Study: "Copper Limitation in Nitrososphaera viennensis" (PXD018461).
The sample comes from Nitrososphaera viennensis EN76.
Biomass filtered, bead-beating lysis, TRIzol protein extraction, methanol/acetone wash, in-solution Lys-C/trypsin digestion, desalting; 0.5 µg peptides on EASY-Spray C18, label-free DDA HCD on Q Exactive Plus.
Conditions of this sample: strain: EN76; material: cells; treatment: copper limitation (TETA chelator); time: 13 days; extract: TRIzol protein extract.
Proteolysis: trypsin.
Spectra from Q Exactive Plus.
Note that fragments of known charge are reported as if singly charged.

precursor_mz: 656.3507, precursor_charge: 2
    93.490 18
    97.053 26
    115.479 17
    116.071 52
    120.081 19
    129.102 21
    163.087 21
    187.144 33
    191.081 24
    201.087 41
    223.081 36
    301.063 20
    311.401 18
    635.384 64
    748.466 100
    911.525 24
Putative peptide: EAEAYLVTFLR
Probability correct: 0.90
Mods: none | Molecular formula: C61H94N14O18 | Monoisotopic mass: 1310.6871 Da | Precursor mass error: -0.2 ppm | Bonds covered: 4 of 10 | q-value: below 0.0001 | Protein match: Cupin type-2 domain-containing protein (NVIE_011740, A0A060HQI6) | Observed mass: 1310.687 Da | Residues whose order the peaks leave open: E1-A2, E3-A4, V7-R11
Assigned peaks: [(120.081, "immonium F"), (201.087, "b2"), (635.384, "y5"), (748.466, "y6"), (911.525, "y7")]